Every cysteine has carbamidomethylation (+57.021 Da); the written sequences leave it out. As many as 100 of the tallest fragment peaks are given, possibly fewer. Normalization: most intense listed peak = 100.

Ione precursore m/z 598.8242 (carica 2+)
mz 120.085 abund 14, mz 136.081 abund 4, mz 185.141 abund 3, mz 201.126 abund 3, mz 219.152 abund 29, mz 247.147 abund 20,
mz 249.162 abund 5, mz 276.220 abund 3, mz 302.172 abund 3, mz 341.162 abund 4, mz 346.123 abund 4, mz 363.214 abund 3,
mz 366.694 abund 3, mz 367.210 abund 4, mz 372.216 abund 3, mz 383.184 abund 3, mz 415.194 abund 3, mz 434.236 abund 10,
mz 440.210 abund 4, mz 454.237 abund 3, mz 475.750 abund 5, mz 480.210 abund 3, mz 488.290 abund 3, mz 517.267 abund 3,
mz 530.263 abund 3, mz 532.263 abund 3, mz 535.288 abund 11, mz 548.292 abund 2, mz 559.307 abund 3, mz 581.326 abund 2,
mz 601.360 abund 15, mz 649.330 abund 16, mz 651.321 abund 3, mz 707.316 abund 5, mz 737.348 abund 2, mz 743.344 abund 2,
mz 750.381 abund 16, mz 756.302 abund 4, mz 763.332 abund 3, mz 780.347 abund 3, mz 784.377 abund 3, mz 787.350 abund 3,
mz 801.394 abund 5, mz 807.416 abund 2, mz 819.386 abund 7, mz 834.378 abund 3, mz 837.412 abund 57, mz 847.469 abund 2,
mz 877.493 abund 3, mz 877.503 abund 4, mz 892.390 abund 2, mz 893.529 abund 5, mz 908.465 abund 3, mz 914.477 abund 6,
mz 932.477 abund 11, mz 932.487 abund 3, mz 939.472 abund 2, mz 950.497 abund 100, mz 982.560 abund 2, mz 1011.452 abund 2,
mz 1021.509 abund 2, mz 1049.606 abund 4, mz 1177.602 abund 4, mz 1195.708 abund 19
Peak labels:
- int LS, 201.126
- a(2), 219.152
- b(2), 247.147
- int LST, 302.172
- y(4), 434.236
- y(9)²⁺, 475.750
- y(5), 535.288
- y(6), 649.330
- y(7), 750.381
- y(8), 837.412
- y(9)-H2O, 932.477
- y(9), 950.497
Best candidate: FVLSTNTASTR 99%
PTMs: none | Elemental formula: C51H85N15O18 | Calculated mass: 1195.6197 Da | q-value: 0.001 | Neutral mass: 1195.634 Da | Order not fixed by the main ion series: F1-V2, A8-R11

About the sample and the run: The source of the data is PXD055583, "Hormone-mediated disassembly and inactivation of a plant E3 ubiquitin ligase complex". Sample origin: Arabidopsis thaliana. The proteins had been digested by trypsin. Instrument used: TripleTOF 5600.